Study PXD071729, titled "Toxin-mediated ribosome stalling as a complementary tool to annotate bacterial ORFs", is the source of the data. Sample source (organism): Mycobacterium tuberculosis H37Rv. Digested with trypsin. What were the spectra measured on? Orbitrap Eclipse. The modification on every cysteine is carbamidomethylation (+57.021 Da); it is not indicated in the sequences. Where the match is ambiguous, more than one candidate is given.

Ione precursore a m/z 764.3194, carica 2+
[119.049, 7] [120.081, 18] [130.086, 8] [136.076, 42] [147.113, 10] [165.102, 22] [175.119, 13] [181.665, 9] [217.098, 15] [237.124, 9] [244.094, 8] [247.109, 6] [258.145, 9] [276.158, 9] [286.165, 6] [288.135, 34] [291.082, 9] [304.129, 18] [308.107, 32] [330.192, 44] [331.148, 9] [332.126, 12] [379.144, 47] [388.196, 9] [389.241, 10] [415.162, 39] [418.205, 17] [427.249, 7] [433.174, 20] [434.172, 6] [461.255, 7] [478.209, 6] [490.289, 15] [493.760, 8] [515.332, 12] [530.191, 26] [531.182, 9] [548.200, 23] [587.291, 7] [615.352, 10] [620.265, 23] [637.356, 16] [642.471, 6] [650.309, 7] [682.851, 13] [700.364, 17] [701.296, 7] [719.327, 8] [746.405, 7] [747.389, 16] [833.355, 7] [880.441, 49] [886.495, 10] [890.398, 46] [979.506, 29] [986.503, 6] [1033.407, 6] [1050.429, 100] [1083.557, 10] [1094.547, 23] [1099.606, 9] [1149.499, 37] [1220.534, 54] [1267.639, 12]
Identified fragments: y9 = 1050.43, y11 = 1220.53, b3 = 379.14, y8 = 890.40, y10 = 1149.50, b2 = 308.11, y5 = 620.27, imm F = 120.08, y3 = 418.21, y1 = 175.12, y6 = 719.33, y9-NH3 = 1033.41, b4 = 478.21
Sequence: FCAVCGNVSDNER
Confidence in the match: almost certain
Mods: only the fixed ones | Mass error: +0.0 ppm | Share of listed intensity explained: 36% | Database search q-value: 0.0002 | Neutral mass: 1526.624 Da | Order taken from the database: F1-C2, G6-N7, S9-D10, N11-E12